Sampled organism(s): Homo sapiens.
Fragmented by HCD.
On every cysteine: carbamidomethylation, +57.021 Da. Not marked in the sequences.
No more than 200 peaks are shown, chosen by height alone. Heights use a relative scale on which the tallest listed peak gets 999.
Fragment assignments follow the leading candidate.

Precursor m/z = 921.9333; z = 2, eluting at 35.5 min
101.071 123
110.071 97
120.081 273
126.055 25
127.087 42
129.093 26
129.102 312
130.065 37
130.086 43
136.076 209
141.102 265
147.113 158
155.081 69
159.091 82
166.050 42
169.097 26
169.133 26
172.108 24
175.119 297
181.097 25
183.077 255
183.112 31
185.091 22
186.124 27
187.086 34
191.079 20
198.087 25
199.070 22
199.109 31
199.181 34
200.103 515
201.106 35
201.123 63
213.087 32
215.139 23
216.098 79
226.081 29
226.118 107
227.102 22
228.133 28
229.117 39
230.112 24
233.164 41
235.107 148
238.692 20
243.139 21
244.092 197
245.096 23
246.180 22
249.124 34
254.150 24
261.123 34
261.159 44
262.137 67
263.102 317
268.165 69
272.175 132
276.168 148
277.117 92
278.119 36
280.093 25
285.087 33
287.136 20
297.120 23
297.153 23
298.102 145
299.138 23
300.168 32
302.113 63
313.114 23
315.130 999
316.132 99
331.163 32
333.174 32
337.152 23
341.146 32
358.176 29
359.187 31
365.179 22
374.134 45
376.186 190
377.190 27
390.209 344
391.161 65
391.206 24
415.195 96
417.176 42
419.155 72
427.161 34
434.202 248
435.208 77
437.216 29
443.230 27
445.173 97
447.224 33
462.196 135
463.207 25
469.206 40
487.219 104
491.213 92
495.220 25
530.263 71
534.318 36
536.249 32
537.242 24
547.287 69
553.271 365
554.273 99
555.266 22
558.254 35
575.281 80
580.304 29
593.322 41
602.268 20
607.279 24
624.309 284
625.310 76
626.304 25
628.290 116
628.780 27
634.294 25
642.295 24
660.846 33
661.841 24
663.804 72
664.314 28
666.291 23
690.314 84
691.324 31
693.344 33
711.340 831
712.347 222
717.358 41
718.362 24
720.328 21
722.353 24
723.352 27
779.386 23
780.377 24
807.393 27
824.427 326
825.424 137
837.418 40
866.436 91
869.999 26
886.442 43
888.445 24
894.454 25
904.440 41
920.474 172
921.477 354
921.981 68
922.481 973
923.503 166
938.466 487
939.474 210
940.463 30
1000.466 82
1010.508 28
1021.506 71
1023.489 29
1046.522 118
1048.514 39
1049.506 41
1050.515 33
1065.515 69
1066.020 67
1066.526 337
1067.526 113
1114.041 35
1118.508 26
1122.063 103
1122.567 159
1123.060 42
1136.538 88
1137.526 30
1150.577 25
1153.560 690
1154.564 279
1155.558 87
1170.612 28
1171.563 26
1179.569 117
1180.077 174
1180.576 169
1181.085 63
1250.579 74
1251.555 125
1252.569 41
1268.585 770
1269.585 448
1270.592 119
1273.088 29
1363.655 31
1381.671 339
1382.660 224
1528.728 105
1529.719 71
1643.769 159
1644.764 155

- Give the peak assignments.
  175.119 y1, 276.168 y2, 390.209 y3, 553.271 y4, 624.309 y5, 711.340 y6, 824.427 y7, 938.466 y8, 1066.526 y9, 1153.560 y10, 1268.585 y11, 1381.671 y12, 1528.728 y13, 1643.769 y14, 200.103 b2, 315.130 b3, 462.196 b4, 575.281 b5, 690.314 b6, 536.249 y4-NH3, 607.279 y5-NH3, 807.393 y7-NH3, 1048.514 y9-H2O, 1049.506 y9-NH3, 1136.538 y10-NH3, 1250.579 y11-H2O, 1251.555 y11-NH3, 1363.655 y12-H2O, 183.077 b2-NH3, 297.120 b3-H2O, 298.102 b3-NH3, 445.173 b4-NH3, 558.254 b5-NH3, 172.108 a2, 287.136 a3, 434.202 a4, 547.287 a5, 183.112 internal LS-H2O, 198.087 internal SQ-H2O, 201.123 internal LS, 216.098 internal SQ, 228.133 internal NL, 229.117 internal LD, 233.164 internal FL-CO, 235.107 internal AY, 244.092 internal QD, 261.159 internal FL, 263.102 internal DF, 376.186 internal DFL, 391.161 internal QDF, 491.213 internal DFLD, 101.071 Q immonium, 120.081 F immonium, 136.076 Y immonium, 201.106 b2 isotope, 245.096 internal QD isotope, 316.132 b3 isotope, 377.190 internal DFL isotope, 435.208 a4 isotope, 554.273 y4 isotope, 625.310 y5 isotope, 691.324 b6 isotope, 712.347 y6 isotope, 825.424 y7 isotope, 939.474 y8 isotope, 1050.515 y9-NH3 isotope, 1067.526 y9 isotope, 1154.564 y10 isotope, 1155.558 y10 2nd isotope, 1252.569 y11-NH3 isotope, 1269.585 y11 isotope, 1270.592 y11 2nd isotope, 1529.719 y13 isotope, 1644.764 y14 isotope

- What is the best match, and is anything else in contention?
  AQDFLDSQNLSAYNTR
Reliability: 99%